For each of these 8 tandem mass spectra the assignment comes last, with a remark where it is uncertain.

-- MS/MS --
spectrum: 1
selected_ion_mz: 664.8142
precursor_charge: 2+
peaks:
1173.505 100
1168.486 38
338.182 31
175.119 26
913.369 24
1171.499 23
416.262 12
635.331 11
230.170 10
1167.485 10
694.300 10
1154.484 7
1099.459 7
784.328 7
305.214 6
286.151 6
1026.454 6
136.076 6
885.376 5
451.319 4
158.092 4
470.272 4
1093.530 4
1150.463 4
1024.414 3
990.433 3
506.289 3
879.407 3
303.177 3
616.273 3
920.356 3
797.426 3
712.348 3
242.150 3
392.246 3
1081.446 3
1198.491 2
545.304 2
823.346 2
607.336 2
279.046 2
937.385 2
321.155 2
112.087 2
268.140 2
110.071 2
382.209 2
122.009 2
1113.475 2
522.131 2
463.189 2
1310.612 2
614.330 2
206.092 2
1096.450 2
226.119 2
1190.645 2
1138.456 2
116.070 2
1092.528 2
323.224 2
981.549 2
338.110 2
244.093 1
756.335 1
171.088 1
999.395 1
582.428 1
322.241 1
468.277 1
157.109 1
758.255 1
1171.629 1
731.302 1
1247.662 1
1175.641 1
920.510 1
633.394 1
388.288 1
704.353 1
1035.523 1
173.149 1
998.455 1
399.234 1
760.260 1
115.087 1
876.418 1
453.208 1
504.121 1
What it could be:
  [+304.2071]-SNEC[+45.9877]ELQR, strong
Measured neutral mass: 1327.614 Da
Ion assignments:
* 112.09 = imm. R-NH3
* 157.11 = y(1)-H2O
* 158.09 = y(1)-NH3
* 175.12 = y(1)
* 286.15 = y(2)-NH3
* 303.18 = y(2)
* 305.21 = cleaved tag
* 392.25 = b(1)
* 399.23 = y(3)-NH3
* 416.26 = y(3)
* 506.29 = b(2)
* 522.13 = internal NEC[+45.9877]E
* 545.30 = y(4)
* 607.34 = a(3)
* 635.33 = b(3)
* 694.30 = y(5)
* 756.34 = a(4)
* 784.33 = b(4)
* 823.35 = y(6)
* 885.38 = a(5)
* 913.37 = b(5)
* 920.36 = y(7)-NH3
* 937.39 = y(7)
* 998.46 = a(6)
* 1026.45 = b(6)

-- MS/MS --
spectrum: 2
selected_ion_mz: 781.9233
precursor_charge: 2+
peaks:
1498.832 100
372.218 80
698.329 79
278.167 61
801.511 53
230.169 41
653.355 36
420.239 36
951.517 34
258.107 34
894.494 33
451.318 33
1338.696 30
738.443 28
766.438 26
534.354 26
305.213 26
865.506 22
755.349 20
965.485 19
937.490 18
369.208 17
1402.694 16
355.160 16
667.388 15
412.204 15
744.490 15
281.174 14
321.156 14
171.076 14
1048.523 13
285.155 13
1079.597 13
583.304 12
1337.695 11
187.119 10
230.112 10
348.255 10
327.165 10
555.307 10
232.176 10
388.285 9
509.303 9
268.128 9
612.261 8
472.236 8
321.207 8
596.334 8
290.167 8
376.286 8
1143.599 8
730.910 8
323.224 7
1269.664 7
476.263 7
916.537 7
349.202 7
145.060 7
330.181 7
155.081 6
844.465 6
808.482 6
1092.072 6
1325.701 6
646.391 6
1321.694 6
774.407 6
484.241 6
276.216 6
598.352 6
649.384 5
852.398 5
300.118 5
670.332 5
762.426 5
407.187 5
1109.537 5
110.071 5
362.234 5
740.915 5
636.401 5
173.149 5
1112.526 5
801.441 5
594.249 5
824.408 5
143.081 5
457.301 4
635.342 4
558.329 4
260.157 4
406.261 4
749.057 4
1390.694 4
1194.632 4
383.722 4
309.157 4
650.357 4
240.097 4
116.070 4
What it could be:
  [+304.2071]-DYDGPLM[+15.9949]K[+304.2071], very strong
Modified residues: a TMTpro tag on the N-terminus, oxidation on M7 and a TMTpro tag on K8; Calculated mass: 1561.8307 Da; Matched intensity: 31%; Measured neutral mass: 1561.832 Da
Ion assignments:
* 305.21 = cleaved tag
* 420.24 = b(1)
* 451.32 = y(1)
* 534.35 = y(2)-CH4SO
* 555.31 = a(2)
* 583.30 = b(2)
* 598.35 = y(2)
* 670.33 = a(3)
* 698.33 = b(3)
* 744.49 = y(4)-CH4SO
* 755.35 = b(4)
* 801.51 = y(5)-CH4SO
* 808.48 = y(4)
* 824.41 = a(5)
* 852.40 = b(5)
* 865.51 = y(5)
* 916.54 = y(6)-CH4SO
* 937.49 = a(6)
* 965.49 = b(6)
* 1048.52 = b(7)-CH4SO
* 1079.60 = y(7)-CH4SO
* 1112.53 = b(7)
* 1143.60 = y(7)

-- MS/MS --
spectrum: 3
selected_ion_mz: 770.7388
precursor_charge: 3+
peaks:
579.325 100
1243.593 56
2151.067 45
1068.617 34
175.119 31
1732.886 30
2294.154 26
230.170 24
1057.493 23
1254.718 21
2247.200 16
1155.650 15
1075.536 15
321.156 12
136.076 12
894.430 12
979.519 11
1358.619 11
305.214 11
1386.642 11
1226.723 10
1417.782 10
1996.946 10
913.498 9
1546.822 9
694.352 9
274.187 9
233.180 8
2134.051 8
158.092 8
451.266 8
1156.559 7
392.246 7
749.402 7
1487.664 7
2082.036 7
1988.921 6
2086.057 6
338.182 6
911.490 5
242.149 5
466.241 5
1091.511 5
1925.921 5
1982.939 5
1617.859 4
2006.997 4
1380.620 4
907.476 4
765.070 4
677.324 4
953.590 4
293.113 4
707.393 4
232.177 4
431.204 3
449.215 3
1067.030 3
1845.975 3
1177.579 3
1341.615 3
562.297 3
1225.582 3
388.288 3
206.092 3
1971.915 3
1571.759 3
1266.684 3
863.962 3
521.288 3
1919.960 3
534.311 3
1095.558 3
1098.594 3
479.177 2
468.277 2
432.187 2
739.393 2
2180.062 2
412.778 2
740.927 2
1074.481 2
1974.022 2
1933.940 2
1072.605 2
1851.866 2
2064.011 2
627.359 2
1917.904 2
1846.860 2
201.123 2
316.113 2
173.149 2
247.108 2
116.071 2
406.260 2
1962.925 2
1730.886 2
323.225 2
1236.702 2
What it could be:
  [+304.2071]-TDK[+304.2071]DM[+15.9949]DGYVSGLEVR selected as M+1, moderate
Measured neutral mass: 2309.195 Da (M+1 peak)
Ion assignments:
* 136.08 = imm. Y
* 158.09 = y(1)-NH3
* 175.12 = y(1)
* 274.19 = y(2)
* 305.21 = cleaved tag
* 406.26 = b(1)
* 521.29 = b(2)
* 694.35 = b(7)++
* 953.59 = b(3)
* 979.52 = y(9)
* 1068.62 = b(4)
* 1177.58 = y(11)-CH4SO
* 1266.68 = b(6)-CH4SO

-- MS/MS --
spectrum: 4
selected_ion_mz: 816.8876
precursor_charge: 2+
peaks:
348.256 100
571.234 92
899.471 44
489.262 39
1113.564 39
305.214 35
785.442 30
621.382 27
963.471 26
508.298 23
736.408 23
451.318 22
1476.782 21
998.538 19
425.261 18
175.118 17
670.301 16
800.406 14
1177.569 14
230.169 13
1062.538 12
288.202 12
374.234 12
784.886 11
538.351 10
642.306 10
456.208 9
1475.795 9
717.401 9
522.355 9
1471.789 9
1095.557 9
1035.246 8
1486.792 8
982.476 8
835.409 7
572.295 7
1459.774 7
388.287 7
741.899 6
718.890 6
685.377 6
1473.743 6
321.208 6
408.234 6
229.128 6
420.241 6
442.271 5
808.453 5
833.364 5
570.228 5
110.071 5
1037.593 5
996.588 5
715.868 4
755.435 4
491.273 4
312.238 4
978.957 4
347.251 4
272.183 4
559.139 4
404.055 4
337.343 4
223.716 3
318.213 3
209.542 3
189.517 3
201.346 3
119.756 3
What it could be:
  [+304.2071]-C[+47.9847]DVYDIM[+15.9949]HLR, weak
Measured neutral mass: 1631.761 Da
Ion assignments:
* 110.07 = imm. H
* 175.12 = y(1)
* 288.20 = y(2)
* 305.21 = cleaved tag
* 408.23 = y(3)-NH3
* 425.26 = y(3)
* 456.21 = b(1)
* 508.30 = y(4)-CH4SO
* 571.23 = b(2)
* 572.30 = y(4)
* 621.38 = y(5)-CH4SO
* 642.31 = a(3)
* 670.30 = b(3)
* 685.38 = y(5)
* 736.41 = y(6)-CH4SO
* 784.89 = precursor-CH4SO++
* 800.41 = y(6)
* 833.36 = b(4)
* 899.47 = y(7)-CH4SO
* 963.47 = y(7)
* 998.54 = y(8)-CH4SO
* 1062.54 = y(8)
* 1113.56 = y(9)-CH4SO
* 1177.57 = y(9)

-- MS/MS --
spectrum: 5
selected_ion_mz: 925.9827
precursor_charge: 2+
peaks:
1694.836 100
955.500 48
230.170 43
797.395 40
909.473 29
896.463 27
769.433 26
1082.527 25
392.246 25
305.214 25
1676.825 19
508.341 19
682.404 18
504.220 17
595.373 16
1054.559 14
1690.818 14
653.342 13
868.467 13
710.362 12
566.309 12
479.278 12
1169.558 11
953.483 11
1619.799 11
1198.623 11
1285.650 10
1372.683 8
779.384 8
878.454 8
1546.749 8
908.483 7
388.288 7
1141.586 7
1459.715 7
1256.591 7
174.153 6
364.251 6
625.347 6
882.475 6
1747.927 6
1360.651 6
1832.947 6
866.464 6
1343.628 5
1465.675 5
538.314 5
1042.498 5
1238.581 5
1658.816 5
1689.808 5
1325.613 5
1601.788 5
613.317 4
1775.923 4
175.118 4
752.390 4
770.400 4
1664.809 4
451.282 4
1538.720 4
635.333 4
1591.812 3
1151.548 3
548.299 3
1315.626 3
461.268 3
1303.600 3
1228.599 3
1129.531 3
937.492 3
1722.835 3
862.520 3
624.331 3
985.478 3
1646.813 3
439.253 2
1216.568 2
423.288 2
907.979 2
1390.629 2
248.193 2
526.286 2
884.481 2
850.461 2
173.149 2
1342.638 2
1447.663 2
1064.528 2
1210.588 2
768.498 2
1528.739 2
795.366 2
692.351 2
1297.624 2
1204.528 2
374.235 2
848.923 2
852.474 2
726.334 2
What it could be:
  [+304.2071]-SSSSGSVGESSSK[+304.2071]G, very strong
Modified residues: a TMTpro tag on the N-terminus and a TMTpro tag on K13; Calculated mass: 1849.9514 Da; Matched intensity: 55%; Measured neutral mass: 1849.951 Da
Ion assignments:
* 305.21 = cleaved tag
* 364.25 = a(1)
* 392.25 = b(1)
* 451.28 = a(2)
* 461.27 = b(2)-H2O
* 479.28 = b(2)
* 508.34 = y(2)
* 538.31 = a(3)
* 548.30 = b(3)-H2O
* 566.31 = b(3)
* 595.37 = y(3)
* 625.35 = a(4)
* 635.33 = b(4)-H2O
* 653.34 = b(4)
* 682.40 = y(4)
* 692.35 = b(5)-H2O
* 710.36 = b(5)
* 769.43 = y(5)
* 779.38 = b(6)-H2O
* 797.40 = b(6)
* 868.47 = a(7)
* 878.45 = b(7)-H2O
* 896.46 = b(7)
* 937.49 = y(7)-H2O
* 953.48 = b(8)
* 955.50 = y(7)
* 1054.56 = y(8)
* 1082.53 = b(9)
* 1151.55 = b(10)-H2O
* 1169.56 = b(10)
* 1198.62 = y(10)
* 1228.60 = a(11)
* 1238.58 = b(11)-H2O
* 1256.59 = b(11)
* 1285.65 = y(11)
* 1315.63 = a(12)
* 1325.61 = b(12)-H2O
* 1343.63 = b(12)
* 1372.68 = y(12)
* 1459.72 = y(13)
* 1747.93 = a(13)
* 1775.92 = b(13)

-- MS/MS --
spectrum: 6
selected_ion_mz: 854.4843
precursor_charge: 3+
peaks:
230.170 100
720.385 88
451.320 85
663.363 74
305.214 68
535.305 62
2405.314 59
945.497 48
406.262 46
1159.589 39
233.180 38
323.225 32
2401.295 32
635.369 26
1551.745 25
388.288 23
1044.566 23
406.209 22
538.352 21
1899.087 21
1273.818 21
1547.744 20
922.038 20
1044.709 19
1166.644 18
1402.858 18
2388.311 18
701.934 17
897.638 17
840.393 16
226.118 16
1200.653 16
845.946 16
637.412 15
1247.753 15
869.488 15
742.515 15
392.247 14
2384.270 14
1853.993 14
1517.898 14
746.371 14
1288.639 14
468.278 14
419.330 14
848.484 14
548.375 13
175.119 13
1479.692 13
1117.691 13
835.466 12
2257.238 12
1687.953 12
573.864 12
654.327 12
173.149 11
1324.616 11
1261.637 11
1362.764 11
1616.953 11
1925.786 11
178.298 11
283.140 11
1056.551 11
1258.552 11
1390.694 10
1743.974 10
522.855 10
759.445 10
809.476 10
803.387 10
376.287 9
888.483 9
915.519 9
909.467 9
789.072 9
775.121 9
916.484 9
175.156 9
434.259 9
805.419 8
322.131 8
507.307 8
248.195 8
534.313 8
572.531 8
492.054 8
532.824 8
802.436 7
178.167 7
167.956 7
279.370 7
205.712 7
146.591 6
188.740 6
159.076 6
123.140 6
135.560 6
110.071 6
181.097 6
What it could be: unidentified
Measured neutral mass: 2560.431 Da

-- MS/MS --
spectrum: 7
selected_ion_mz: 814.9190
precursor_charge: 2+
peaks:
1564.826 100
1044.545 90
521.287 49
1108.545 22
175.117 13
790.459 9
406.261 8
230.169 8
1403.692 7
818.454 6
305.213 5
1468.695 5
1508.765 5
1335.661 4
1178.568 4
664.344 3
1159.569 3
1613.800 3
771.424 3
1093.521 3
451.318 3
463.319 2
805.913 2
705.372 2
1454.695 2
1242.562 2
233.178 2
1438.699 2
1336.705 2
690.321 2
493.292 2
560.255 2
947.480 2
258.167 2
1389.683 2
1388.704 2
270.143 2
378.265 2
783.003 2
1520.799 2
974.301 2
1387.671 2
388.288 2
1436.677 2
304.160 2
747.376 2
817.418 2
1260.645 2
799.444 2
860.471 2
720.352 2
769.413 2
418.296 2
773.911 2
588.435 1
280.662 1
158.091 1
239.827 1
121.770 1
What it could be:
  [+304.2071]-TDPSIM[+15.9949]GGM[+31.9898]IVR, strong
Modified residues: a TMTpro tag on the N-terminus, oxidation on M6 and dioxidation on M9; Calculated mass: 1627.8234 Da; Matched intensity: 54%; Measured neutral mass: 1627.823 Da
Ion assignments:
* 158.09 = y(1)-NH3
* 175.12 = y(1)
* 305.21 = cleaved tag
* 378.27 = a(1)
* 406.26 = b(1)
* 493.29 = a(2)
* 521.29 = b(2)
* 664.34 = y(6)
* 705.37 = b(4)
* 747.38 = y(7)-CH4SO
* 790.46 = a(5)
* 805.91 = precursor-H2O++
* 818.45 = b(5)
* 947.48 = b(6)-H2O
* 1044.55 = y(10)-CH4SO
* 1108.55 = y(10)
* 1159.57 = y(11)-CH4SO
* 1178.57 = b(9)-CH4SO
* 1242.56 = b(9)

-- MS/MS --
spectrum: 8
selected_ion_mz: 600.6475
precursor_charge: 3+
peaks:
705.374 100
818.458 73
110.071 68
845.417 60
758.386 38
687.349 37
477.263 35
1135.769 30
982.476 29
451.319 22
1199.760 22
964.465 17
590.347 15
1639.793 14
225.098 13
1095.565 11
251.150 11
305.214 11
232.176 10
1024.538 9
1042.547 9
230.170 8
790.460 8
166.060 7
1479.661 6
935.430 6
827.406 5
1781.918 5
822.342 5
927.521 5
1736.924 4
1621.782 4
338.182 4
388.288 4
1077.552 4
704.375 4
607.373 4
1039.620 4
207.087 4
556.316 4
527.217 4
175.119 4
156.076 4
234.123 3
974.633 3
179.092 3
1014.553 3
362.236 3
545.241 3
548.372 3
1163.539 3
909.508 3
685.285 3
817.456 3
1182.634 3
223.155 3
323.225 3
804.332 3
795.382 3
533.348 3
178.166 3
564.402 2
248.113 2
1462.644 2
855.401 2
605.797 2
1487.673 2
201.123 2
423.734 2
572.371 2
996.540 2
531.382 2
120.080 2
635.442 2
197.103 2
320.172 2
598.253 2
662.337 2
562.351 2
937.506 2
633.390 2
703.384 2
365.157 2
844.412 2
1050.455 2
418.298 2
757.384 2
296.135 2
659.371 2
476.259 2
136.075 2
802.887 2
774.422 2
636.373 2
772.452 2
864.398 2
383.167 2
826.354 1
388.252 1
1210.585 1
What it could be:
  [+304.2071]-GDLN[+0.9840]IHSASC[+45.9877]K[+304.2071], strong
Measured neutral mass: 1798.921 Da
Ion assignments:
* 110.07 = imm. H
* 197.10 = internal HS-CO
* 207.09 = internal HS-H2O
* 223.16 = internal IH-CO
* 225.10 = internal HS
* 251.15 = internal IH
* 296.14 = internal HSA
* 305.21 = cleaved tag
* 320.17 = internal IHS-H2O
* 338.18 = internal IHS
* 362.24 = b(1)
* 383.17 = internal HSAS
* 451.32 = y(1)
* 477.26 = b(2)
* 562.35 = a(3)
* 590.35 = b(3)
* 605.80 = y(8)++
* 662.34 = y(9)++
* 687.35 = y(3)
* 705.37 = b(4)
* 758.39 = y(4)
* 790.46 = a(5)
* 818.46 = b(5)
* 827.41 = y(5)-H2O
* 845.42 = y(5)
* 937.51 = b(6)-H2O
* 964.47 = y(6)-H2O
* 982.48 = y(6)
* 1014.55 = a(7)
* 1024.54 = b(7)-H2O
* 1042.55 = b(7)
* 1077.55 = y(7)-H2O
* 1095.57 = y(7)
* 1210.59 = y(8)

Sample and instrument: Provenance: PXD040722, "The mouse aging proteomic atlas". The biological source of the sample is Mus musculus. Proteomic atlas of aging across eight mouse tissues (aorta, brain, heart, kidney, liver, lung, gastrocnemius muscle, abdominal skin) from male mice aged 6, 15, 24 and 30 months, with 4 biological replicates per age. Whole-tissue lysates and, for five tissues, a low-soluble protein-enriched fraction were analysed with TMT16plex labelling, so each multiplexed run combines all ages. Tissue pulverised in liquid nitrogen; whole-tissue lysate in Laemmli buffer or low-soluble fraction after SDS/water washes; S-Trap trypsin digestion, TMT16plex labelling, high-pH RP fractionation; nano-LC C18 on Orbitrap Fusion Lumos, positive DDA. The sample was digested using trypsin. Instrument for these spectra: Orbitrap Fusion Lumos.